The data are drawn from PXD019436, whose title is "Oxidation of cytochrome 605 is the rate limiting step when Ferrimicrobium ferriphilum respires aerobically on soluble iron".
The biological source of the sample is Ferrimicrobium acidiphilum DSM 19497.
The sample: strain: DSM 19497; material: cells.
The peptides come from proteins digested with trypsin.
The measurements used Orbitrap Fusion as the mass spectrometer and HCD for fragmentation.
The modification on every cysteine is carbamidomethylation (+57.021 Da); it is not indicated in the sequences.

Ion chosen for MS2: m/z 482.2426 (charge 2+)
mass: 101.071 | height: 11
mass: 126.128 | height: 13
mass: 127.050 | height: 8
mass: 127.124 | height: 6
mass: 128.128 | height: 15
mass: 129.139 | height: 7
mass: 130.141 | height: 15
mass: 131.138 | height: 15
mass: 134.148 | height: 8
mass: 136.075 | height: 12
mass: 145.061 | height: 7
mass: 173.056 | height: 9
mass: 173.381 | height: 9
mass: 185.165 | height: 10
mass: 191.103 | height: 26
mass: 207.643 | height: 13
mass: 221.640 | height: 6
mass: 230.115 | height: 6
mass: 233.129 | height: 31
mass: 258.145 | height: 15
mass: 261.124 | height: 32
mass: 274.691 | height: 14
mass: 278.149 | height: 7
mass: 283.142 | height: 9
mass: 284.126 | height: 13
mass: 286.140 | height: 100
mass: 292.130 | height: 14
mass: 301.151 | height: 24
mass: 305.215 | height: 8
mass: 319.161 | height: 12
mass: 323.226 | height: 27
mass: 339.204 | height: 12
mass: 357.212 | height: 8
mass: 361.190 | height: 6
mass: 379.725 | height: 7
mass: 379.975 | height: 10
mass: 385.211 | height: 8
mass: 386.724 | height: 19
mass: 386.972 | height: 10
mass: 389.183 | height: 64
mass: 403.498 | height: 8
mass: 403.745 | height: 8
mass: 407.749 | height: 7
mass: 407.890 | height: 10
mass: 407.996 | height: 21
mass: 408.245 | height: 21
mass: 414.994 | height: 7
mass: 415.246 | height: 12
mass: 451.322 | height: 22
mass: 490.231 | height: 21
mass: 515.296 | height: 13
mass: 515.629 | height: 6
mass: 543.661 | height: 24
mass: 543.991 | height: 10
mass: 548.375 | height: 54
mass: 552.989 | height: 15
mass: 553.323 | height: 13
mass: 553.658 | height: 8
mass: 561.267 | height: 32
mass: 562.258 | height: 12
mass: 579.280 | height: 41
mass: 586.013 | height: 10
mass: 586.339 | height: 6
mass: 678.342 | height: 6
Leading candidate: GDIVPYQTA
Estimated probability: 95%
Next best: none close
Precursor mass error: -0.3 ppm | Explained intensity: 38% | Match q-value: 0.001 | Protein: Small ribosomal subunit protein uS3 (rpsC, A0A0D8FWT4) | Peptide ends: one end was not made by the enzyme | Order not shown by the fragments: G1-D2, P5-Y6, T8-A9
Marked peaks: y2 = 191.103, y3 = 319.161, y5 = 579.280, y6 = 678.342, b2 = 173.056, b3 = 286.140, b4 = 385.211, y3-H2O = 301.151, y5-H2O = 561.267, a2 = 145.061, a3 = 258.145, a4 = 357.212, int PYQ = 389.183, int PYQT = 490.231, imm Q = 101.071, imm Y = 136.075